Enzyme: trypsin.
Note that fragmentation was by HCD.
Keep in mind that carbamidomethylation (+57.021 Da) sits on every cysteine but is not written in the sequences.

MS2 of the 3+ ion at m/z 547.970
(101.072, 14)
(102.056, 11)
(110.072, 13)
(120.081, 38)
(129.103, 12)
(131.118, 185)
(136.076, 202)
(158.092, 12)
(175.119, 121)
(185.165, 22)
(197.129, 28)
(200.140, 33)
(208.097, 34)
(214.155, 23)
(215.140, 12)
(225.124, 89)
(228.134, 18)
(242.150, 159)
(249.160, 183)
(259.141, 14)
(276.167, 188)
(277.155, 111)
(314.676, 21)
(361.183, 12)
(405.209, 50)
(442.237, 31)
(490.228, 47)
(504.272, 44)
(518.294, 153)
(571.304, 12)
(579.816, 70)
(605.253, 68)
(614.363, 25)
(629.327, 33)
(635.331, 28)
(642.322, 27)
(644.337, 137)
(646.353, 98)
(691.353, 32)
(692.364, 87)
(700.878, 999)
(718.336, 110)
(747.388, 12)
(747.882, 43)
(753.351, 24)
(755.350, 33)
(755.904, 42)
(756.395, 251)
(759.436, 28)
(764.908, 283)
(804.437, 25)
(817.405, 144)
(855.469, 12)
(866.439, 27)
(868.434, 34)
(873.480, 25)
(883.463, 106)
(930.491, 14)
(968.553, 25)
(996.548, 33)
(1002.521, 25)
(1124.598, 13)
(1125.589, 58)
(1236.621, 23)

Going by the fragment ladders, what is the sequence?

A neutral mass of 1640.888 Da follows from the precursor at m/z 547.970 with charge 3+.

Start at 19.018 (water plus a proton) and follow the y series from the C-terminus:
y1 175.119: +156.101 = R
y2 276.167: +101.048 = T
y3 405.209: +129.042 = E
y4 518.294: +113.085 = L/I
y5 646.353: +128.059 = Q
y6 759.436: +113.083 = L/I
y7 873.480: +114.044 = N
y8 1002.521: +129.041 = possibly E
Whole peptide (MH+) minus the last y ion: 639.37 = an unresolved gap

Reading the b ions from the N-terminus, with a proton (1.007) as the start:
b2 242.150: +241.143 = a gap that fits L/I + Q (order open)
b 883.463: +641.313 = an unresolved gap
b 996.548: +113.085 = L/I
b 1124.598: +128.050 = Q

b 242.150 plus y 1002.521 differs from the neutral mass plus two protons by 398.23 = an unresolved gap

Result: {241.143}{398.23}{129.041}NLQLETR, incomplete where a mass is shown. L is written for L/I.

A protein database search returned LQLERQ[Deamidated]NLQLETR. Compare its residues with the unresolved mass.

LQ accounts for the 241.143 gap (calc. 241.143).
LER accounts for the 398.23 gap (calc. 398.228).
Q[Deamidated] accounts for the 129.041 gap (calc. 129.043).
The whole peptide comes to 1640.885 Da, against 1640.888 measured.

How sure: 90%
Other candidates: LQLERQN[Deamidated]LQLETR (prob. 5%)
Fragment ions, taking the likeliest candidate: 700.88: y11(2+); 764.91: y12(2+); 756.40: y12-NH3(2+); 276.17: y2; 242.15: b2; 518.29: y4; 644.34: y10(2+); 175.12: y1; 883.46: b7; 646.35: y5; 225.12: b2-NH3; 692.36: y11-NH3(2+); 579.82: y9(2+); 405.21: y3; 755.90: y12-H2O(2+); 200.14: NL-CO internal; 996.55: b8; 629.33: y5-NH3; 442.24: b7(2+); 635.33: y10-H2O(2+); 759.44: y6; 866.44: b7-NH3; 968.55: a8; 1002.52: y8; 873.48: y7; 214.16: a2; 314.68: y5-H2O(2+); 228.13: NL internal; 259.14: y2-NH3; 101.07: immonium Q; 1124.60: b9; 855.47: y7-H2O; 158.09: y1-NH3; 571.30: y9-NH3(2+); 102.06: immonium E